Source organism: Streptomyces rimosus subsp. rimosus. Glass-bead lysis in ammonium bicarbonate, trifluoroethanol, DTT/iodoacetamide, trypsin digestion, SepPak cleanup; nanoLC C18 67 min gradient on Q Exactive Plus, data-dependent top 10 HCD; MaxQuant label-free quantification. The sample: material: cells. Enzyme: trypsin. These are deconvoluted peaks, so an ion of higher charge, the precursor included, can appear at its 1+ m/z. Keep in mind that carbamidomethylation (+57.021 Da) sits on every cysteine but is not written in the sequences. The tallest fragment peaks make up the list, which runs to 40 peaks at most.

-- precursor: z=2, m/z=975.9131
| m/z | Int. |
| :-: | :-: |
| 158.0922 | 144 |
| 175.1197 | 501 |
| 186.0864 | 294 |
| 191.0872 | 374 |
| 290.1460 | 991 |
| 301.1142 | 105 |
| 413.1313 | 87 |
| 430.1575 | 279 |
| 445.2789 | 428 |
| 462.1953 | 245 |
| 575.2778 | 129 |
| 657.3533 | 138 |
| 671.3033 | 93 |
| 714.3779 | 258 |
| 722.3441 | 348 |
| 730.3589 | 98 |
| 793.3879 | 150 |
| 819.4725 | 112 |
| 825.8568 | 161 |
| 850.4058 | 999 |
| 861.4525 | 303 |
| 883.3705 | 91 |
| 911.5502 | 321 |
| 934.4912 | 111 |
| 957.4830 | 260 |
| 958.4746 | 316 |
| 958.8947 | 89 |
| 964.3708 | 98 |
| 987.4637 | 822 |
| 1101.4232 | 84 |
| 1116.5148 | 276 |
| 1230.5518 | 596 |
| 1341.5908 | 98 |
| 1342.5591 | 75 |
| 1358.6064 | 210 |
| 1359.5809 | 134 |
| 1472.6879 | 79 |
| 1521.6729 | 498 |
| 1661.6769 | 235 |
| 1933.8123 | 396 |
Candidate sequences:
1. NADEYQNEHGAFLGDDR: 0.99
Theoretical neutral mass: 1949.8140 Da
Intensity explained: 68%
Backbone bonds with an ion: 14 of 16
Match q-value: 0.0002
Order taken from the database: N1-A2, G14-D15
Peak labels: 158.0922 a2+ | 175.1197 y1+ | 186.0864 b2+ | 290.1460 y2+ | 301.1142 b3+ | 413.1313 b4-NH3+ | 430.1575 b4+ | 462.1953 y4+ | 575.2778 y5+ | 671.3033 y12-NH3++ | 722.3441 y6+ | 793.3879 y7+ | 825.8568 y14++ | 850.4058 y8+ | 883.3705 y15++ | 964.3708 b8+ | 987.4637 y9+ | 1101.4232 b9+ | 1116.5148 y10+ | 1230.5518 y11+ | 1341.5908 y12-NH3+ | 1358.6064 y12+ | 1521.6729 y13+ | 1661.6769 b15+